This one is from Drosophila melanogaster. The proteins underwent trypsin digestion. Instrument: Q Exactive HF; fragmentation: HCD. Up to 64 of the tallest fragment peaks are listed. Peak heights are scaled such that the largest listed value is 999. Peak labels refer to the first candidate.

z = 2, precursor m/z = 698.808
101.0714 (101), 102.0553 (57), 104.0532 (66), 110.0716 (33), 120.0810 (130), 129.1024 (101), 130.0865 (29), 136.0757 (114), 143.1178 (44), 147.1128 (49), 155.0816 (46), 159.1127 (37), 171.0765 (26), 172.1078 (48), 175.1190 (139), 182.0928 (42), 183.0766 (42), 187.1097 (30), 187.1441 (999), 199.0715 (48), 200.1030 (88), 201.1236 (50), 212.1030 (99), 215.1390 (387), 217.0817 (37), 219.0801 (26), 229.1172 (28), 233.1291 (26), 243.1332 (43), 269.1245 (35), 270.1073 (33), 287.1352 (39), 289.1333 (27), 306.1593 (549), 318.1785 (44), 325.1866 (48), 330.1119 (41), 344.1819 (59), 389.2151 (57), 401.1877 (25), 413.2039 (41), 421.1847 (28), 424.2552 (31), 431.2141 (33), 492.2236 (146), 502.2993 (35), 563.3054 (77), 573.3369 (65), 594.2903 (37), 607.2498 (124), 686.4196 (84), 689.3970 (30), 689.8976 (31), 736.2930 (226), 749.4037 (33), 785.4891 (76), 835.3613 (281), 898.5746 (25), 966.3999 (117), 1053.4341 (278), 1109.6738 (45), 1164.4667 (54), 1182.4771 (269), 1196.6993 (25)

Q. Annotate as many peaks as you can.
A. 175.1190 -> y1 +R, 306.1593 -> y2 +M, 421.1847 -> y3 +D, 492.2236 -> y4 +A, 607.2498 -> y5 +D, 736.2930 -> y6 +E, 835.3613 -> y7 +V, 966.3999 -> y8 +M, 1053.4341 -> y9 +S, 1182.4771 -> y10 +E, 215.1390 -> b2 +TL, 344.1819 -> b3 +E, 431.2141 -> b4 +S, 289.1333 -> y2-17, 1164.4667 -> y10-18, 413.2039 -> b4-18, 187.1441 -> a2, 199.0715 -> int(ES-18), 201.1236 -> int(VE-28), 217.0817 -> int(ES), 219.0801 -> int(SM), 229.1172 -> int(VE), 243.1332 -> int(LE), 102.0553 -> imm(E), 104.0532 -> imm(M)

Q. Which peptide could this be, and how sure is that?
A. TLESMVEDADMR
Match probability: 0.99
Alternative assignments: none in contention
Probable co-eluting peptide: QASPNIVIALAGNK (2+), giving 147.1128 -> y1, 200.1030 -> b2, 287.1352 -> b3, 318.1785 -> y3, 389.2151 -> y4, 502.2993 -> y5, 573.3369 -> y6, 686.4196 -> y7, 785.4891 -> y8, 898.5746 -> y9, 1109.6738 -> y11, 1196.6993 -> y12